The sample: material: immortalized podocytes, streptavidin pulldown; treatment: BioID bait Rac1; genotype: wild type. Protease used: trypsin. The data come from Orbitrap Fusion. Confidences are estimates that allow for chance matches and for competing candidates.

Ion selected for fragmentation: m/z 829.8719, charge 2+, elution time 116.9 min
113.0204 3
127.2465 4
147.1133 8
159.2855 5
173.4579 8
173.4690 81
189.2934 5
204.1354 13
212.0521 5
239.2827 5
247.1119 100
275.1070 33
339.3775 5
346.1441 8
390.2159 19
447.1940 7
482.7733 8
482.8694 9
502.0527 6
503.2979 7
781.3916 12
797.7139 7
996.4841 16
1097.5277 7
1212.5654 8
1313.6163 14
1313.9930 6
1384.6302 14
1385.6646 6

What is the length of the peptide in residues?
14 residues in total.

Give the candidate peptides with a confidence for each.
C(+58.01)IATDTSQYDLWGK
Posterior probability: 0.99
Runners-up: none close

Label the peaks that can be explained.
a2 247.1119
b2 275.1070
y3 390.2159
y8 996.4841
y11 1313.6163
y12 1384.6302
y2 204.1354
y6 781.3916
b3 346.1441
y10 1212.5654
y1 147.1133
y9 1097.5277
y4 503.2979
b4 447.1940

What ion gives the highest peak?
m/z 247.1119: a2, the first 2 residues (CI), charge 1+, minus CO.